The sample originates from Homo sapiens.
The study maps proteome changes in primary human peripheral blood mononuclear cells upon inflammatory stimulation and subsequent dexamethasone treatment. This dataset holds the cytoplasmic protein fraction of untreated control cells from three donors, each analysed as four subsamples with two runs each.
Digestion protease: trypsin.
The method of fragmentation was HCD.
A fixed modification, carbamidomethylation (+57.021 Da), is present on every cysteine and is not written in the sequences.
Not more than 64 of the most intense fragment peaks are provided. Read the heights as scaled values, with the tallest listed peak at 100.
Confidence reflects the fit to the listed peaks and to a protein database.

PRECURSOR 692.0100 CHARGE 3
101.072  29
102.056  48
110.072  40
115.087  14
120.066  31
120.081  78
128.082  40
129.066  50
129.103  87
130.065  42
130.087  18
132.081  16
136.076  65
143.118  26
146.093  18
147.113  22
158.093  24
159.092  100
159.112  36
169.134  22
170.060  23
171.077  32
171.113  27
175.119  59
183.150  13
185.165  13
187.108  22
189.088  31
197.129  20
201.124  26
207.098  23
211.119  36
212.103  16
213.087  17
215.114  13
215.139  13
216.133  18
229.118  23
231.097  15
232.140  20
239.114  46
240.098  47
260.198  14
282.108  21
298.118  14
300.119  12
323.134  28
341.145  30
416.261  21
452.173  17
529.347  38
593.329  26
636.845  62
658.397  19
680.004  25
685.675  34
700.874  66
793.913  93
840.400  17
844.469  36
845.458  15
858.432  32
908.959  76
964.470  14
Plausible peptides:
- QQTEWQSGQRWELALGR selected as M+1, 0.55
- Q[Deamidated]QTEWQSGQRWELALGR, 0.20
- QQ[Deamidated]TEWQSGQRWELALGR, 0.15
Protein match: Apolipoprotein E (APOE, P02649)
Protein's organism: Homo sapiens
Measured neutral mass: 2073.008 Da (M+1 peak)
What each peak is (first sequence):
159.092,imm(W)
793.913,y13^2
908.959,y15^2
700.874,y12^2
636.845,y11^2
175.119,y1
102.056,imm(E)
240.098,b2-17
239.114,b2-18
529.347,y5
844.469,y7
685.675,precursor-18^3
858.432,y14^2
341.145,b3-17
101.072,a1
171.113,internal-LG
593.329,y10^2
143.118,internal-LG-28
158.093,y1-17
416.261,y4
232.140,y2
213.087,internal-TE-18
231.097,internal-TE
964.470,y16-17^2
215.114,y2-17